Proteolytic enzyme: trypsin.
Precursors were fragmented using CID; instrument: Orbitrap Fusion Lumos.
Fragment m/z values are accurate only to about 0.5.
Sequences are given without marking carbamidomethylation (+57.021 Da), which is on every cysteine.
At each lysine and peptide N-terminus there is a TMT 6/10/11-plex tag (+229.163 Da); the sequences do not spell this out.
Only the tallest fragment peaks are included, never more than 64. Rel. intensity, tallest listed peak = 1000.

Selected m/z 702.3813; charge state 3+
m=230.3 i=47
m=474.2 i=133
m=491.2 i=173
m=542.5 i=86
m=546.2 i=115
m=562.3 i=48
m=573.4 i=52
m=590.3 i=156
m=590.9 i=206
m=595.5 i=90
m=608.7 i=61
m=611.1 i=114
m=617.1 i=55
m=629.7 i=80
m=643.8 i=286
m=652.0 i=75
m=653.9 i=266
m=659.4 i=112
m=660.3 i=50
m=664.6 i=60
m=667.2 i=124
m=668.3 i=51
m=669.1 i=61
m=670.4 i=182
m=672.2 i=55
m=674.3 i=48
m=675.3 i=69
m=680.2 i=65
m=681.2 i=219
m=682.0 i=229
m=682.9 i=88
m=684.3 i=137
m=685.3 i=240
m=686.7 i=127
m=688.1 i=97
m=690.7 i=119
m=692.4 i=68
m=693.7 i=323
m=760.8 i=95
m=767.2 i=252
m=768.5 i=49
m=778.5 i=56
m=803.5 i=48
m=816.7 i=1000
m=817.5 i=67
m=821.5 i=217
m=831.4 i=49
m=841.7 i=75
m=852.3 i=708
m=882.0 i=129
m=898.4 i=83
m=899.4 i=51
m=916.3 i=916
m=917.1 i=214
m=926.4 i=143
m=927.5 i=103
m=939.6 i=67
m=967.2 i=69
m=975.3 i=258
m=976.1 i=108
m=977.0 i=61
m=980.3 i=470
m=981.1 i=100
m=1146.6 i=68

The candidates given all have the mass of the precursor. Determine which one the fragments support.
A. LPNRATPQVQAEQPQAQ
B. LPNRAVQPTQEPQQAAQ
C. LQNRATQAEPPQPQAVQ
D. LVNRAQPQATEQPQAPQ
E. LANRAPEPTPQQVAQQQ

E; LANRAPEPTPQQVAQQQ. b and y ions that find a matching peak: 4 for A, 4 for B, 8 for C, 4 for D and 12 for E.

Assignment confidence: 0.99
Assignments: 474.2 is y4, 491.2 is b7(2+), 573.4 is y5, 590.3 is b9(2+), 684.3 is b4, 693.7 is b11-18(2+), 767.2 is b12(2+), 816.7 is b13(2+), 852.3 is b14(2+) or b6, 882.0 is y16(2+), 916.3 is b15(2+), 926.4 is y8, 927.5 is y8 13C, 980.3 is b16(2+)